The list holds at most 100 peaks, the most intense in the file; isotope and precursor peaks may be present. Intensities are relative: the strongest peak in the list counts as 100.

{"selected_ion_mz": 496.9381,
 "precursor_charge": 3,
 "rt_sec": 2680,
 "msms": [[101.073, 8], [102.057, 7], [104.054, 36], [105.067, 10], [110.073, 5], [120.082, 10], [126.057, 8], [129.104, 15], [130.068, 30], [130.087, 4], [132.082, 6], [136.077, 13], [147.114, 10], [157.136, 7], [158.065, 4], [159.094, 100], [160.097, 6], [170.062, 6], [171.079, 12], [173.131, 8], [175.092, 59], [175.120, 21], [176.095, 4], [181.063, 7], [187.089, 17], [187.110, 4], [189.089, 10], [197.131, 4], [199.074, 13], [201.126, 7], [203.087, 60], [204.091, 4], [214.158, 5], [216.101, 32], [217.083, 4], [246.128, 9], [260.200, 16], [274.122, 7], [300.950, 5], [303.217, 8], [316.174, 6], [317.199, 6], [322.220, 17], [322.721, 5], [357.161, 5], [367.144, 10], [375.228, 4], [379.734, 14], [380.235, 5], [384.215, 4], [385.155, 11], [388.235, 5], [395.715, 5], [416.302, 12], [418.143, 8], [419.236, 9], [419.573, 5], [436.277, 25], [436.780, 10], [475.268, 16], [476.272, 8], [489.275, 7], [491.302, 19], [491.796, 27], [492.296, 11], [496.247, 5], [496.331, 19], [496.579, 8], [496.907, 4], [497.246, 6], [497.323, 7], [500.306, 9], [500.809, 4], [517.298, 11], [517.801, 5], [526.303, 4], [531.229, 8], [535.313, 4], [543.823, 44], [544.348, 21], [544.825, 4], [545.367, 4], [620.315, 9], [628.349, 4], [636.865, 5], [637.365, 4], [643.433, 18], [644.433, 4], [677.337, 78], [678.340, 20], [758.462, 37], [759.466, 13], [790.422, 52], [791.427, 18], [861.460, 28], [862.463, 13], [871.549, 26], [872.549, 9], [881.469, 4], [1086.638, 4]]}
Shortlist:
1) ESWSQIDVQLKR (99%)
Calculated monoisotopic mass: 1487.7732 Da
Precursor error: +12.9 ppm
Explained intensity: 38%
Cleavages seen: 9 of 11
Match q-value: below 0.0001
Measured neutral mass: 1487.792 Da
Annotation:
175.120: y_1+
303.217: y_2+
416.302: y_3+
643.433: y_5+
322.220: y_5++
758.462: y_6+
379.734: y_6++
871.549: y_7+
436.277: y_7++
500.306: y_8++
1086.638: y_9+
543.823: y_9++
636.865: y_10++
217.083: b_2+
491.302: y_8-H2O++
491.796: y_8-NH3++
535.313: y_9-NH3++
628.349: y_10-NH3++
199.074: b_2-H2O+
385.155: b_3-H2O+
102.057: a_1+
189.089: a_2+
101.073: Q immonium
159.094: W immonium
160.097: W immonium isotope
322.721: y_5++ isotope
380.235: y_6++ isotope
436.780: y_7++ isotope
492.296: y_8-NH3++ isotope
500.809: y_8++ isotope
637.365: y_10++ isotope
644.433: y_5+ isotope
759.466: y_6+ isotope
872.549: y_7+ isotope
Probably co-isolated: MAIGMNDLK [z=2] - y_1+ 147.114, b_2+ 203.087, y_2+ 260.200, b_3+ 316.174, y_3+ 375.228, y_4+ 489.275, y_5+ 620.315, y_6+ 677.337, y_7+ 790.422, y_8+ 861.460

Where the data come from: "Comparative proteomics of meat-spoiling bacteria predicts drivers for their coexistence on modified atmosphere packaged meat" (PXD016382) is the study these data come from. Conditions of this sample: material: bacterial cells; medium: meat simulation medium; time: exponential growth phase. The proteins had been digested by trypsin. The measurements used Q Exactive HF-X as the mass spectrometer and HCD for fragmentation.